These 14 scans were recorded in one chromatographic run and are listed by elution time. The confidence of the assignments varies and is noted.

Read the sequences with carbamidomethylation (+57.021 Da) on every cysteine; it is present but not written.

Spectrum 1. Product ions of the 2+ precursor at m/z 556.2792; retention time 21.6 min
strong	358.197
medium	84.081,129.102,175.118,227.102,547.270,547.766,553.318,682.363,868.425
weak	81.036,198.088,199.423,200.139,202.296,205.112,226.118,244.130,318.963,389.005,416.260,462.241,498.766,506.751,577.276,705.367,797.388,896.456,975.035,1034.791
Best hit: QSVDEHLQR
Probability: 98%
PTMs: none
Labelled peaks:
y1: 175.118
y3: 416.260
y4: 553.318
y5: 682.363
y6: 797.388
y7: 896.456
b2-H2O: 198.088
precursor-H2O 2+: 547.270
precursor-NH3 2+: 547.766

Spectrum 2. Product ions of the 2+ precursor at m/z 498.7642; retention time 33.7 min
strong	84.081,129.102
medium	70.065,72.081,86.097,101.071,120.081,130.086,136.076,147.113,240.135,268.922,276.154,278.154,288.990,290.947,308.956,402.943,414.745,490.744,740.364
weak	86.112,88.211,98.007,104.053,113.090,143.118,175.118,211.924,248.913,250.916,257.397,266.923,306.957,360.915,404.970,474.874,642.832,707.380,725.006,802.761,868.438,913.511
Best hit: KQYADLMK
Probability: 85%
Next best: none of these (15%)
PTMs: none
Labelled peaks:
y1: 147.113
y2: 278.154
y6: 740.364
y7: 868.438
y1-H2O: 129.102
y1-NH3: 130.086
b2-NH3: 240.135
Imm-K-NH3: 84.081
Imm-L/I: 86.097
Imm-Q: 101.071
Imm-M: 104.053
Imm-Y: 136.076

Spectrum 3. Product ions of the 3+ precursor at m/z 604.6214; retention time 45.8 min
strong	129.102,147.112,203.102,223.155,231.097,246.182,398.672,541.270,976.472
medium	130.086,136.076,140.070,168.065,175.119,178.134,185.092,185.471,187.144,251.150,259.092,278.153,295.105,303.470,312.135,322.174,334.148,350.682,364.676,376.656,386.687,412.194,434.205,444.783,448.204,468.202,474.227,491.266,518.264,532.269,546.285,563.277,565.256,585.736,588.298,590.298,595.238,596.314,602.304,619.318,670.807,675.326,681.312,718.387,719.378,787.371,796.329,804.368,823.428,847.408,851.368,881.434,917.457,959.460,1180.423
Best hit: no peptide assigned

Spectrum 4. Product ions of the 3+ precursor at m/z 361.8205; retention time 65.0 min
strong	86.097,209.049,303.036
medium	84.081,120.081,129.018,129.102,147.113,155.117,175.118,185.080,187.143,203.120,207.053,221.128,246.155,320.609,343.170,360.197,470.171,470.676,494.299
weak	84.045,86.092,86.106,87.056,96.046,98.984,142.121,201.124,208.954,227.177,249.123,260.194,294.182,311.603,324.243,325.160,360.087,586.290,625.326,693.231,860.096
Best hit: no reliable match

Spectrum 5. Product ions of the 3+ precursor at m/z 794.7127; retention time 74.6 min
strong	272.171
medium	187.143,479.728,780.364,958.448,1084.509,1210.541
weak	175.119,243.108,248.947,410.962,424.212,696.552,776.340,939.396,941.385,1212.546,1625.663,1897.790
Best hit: unidentified

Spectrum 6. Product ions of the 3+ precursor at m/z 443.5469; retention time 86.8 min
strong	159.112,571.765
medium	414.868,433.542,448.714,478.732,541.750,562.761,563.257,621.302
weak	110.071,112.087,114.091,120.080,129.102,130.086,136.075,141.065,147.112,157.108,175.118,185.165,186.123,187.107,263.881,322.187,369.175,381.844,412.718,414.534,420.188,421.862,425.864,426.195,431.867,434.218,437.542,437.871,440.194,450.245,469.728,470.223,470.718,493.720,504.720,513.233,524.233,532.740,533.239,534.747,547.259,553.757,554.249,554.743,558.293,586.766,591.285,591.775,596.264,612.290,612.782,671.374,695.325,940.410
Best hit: not identified

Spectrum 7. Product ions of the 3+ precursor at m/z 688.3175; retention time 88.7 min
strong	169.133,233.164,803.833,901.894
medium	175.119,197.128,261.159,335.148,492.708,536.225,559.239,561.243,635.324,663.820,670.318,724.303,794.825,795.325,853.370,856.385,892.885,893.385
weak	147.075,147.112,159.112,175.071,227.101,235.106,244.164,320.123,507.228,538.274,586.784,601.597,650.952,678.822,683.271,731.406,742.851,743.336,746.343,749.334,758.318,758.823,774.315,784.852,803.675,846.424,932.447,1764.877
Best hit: unknown

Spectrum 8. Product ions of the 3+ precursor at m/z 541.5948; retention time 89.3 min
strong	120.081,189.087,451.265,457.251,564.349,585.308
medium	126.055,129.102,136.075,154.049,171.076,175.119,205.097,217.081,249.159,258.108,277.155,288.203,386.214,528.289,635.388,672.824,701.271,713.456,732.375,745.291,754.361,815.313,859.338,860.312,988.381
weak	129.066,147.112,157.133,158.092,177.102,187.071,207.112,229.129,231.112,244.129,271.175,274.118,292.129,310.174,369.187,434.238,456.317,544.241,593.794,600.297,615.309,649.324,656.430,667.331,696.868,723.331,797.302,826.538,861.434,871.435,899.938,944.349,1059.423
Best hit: no reliable match
Seems to contain ions of: ADALGLSPLVK, 2+, precursor 542.32. Ions: y1 147.112, b2 187.071, b3 258.108, y4 456.317, y6 656.430, y7 713.456, y8 826.538

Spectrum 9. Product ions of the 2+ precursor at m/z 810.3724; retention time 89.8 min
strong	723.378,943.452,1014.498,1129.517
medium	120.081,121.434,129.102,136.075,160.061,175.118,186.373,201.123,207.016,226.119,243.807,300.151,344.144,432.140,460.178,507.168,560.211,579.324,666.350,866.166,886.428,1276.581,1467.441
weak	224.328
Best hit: not identified

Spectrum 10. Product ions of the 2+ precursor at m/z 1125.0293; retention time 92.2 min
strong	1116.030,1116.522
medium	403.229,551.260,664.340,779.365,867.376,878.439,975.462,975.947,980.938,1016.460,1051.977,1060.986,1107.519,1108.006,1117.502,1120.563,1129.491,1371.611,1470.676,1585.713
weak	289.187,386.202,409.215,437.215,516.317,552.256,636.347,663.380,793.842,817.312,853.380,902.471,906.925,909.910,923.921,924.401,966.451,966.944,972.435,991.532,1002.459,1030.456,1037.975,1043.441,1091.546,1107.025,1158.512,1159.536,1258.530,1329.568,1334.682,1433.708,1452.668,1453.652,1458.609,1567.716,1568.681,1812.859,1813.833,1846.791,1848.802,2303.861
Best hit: unassigned

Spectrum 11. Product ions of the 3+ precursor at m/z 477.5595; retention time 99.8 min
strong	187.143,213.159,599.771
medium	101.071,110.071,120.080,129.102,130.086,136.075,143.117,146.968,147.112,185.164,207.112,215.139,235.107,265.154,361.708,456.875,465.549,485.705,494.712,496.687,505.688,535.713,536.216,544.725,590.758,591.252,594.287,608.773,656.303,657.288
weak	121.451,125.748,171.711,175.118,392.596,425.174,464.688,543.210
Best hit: no reliable match

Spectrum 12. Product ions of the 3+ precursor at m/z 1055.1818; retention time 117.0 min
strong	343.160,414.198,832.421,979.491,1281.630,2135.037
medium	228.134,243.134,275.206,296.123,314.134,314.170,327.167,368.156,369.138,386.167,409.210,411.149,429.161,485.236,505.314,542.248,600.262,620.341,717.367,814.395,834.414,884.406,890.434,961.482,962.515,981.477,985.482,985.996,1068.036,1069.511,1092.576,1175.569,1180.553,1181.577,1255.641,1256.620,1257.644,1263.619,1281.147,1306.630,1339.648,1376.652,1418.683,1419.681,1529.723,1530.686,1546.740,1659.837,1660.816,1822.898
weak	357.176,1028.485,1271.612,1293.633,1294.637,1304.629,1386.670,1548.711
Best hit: none found

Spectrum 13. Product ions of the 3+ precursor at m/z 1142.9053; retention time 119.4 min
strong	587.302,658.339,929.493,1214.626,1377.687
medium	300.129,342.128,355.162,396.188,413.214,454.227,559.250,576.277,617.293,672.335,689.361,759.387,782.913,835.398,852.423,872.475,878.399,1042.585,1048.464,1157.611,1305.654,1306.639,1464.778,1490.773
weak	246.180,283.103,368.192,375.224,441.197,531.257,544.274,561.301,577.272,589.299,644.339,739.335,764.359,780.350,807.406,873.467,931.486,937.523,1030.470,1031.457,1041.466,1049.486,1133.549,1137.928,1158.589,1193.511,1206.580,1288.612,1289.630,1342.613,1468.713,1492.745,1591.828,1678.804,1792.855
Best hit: unknown

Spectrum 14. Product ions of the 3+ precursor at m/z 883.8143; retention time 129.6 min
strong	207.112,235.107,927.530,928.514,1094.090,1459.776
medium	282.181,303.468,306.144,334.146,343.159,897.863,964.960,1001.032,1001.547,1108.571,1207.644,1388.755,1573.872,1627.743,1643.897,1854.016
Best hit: no confident match

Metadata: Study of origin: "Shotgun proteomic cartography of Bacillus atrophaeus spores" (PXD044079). The sample under study is from Bacillus atrophaeus ATCC 9372. Conditions of this sample: strain: ATCC 9372; material: spores; extract: SDS-PAGE single band, trypsin digest. For digestion, trypsin was used. Spectrometer: Q Exactive HF.